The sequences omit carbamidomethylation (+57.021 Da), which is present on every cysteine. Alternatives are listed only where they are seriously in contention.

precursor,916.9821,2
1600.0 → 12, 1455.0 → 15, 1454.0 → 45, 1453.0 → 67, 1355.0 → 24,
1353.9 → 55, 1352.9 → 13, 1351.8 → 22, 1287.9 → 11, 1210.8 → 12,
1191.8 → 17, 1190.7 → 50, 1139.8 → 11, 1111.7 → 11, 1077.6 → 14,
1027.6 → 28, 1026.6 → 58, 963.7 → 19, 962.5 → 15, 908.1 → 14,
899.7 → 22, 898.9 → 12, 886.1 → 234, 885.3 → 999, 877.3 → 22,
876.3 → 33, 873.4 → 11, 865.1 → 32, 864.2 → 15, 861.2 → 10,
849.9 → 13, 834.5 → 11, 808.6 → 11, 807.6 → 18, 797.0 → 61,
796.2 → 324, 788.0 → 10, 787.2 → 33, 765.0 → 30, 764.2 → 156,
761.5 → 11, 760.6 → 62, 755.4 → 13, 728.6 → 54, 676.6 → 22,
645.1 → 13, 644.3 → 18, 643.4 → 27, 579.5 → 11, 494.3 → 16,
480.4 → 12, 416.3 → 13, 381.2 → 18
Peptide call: LEAPAPIDRNIYVM[+15.9949]SK
Certainty: firm, 99%
Formula: C81H133N21O25S
Calculated mass: 1831.9502 Da
Mass error: -0.3 ppm
Explained intensity: 32%
Cleavages seen: 9 of 15
Neutral mass: 1831.950 Da
Order not fixed by the main ion series: L1-E2, P4-A5, P6-D8, M14-K16
Annotated peaks:
1600.0 → 12 (?), 1455.0 → 15 (?), 1454.0 → 45 (b13 13C), 1453.0 → 67 (b13), 1355.0 → 24 (b12 13C),
1353.9 → 55 (b12), 1352.9 → 13 (y11 13C), 1351.8 → 22 (y11), 1287.9 → 11 (?), 1210.8 → 12 (?),
1191.8 → 17 (b11 13C), 1190.7 → 50 (b11), 1139.8 → 11 (?), 1111.7 → 11 (?), 1077.6 → 14 (b10),
1027.6 → 28 (y8 13C), 1026.6 → 58 (y8), 963.7 → 19 (b9), 962.5 → 15 (?), 908.1 → 14 (?),
899.7 → 22 (?), 898.9 → 12 (?), 886.1 → 234 (?), 885.3 → 999 (?), 877.3 → 22 (?),
876.3 → 33 (?), 873.4 → 11 (?), 865.1 → 32 (?), 864.2 → 15 (?), 861.2 → 10 (?),
849.9 → 13 (?), 834.5 → 11 (?), 808.6 → 11 (?), 807.6 → 18 (?), 797.0 → 61 (?),
796.2 → 324 (y14++), 788.0 → 10 (?), 787.2 → 33 (y14-H2O++), 765.0 → 30 (?), 764.2 → 156 (?),
761.5 → 11 (?), 760.6 → 62 (y13++), 755.4 → 13 (?), 728.6 → 54 (?), 676.6 → 22 (y11++),
645.1 → 13 (?), 644.3 → 18 (?), 643.4 → 27 (y5), 579.5 → 11 (?), 494.3 → 16 (?),
480.4 → 12 (y4), 416.3 → 13 (?), 381.2 → 18 (y3)

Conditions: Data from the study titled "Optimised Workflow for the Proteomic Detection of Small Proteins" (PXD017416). Organism(s): Bacillus subtilis subsp. subtilis str. 168. Conditions of this sample: strain: 168 trp+; material: cells (intracellular proteins); extract: Lys-C digest; method: LTQ Orbitrap Elite, CID. The technique used to fragment the peptides was CID. Fragments were measured at unit resolution, so match them within 0.5 m/z.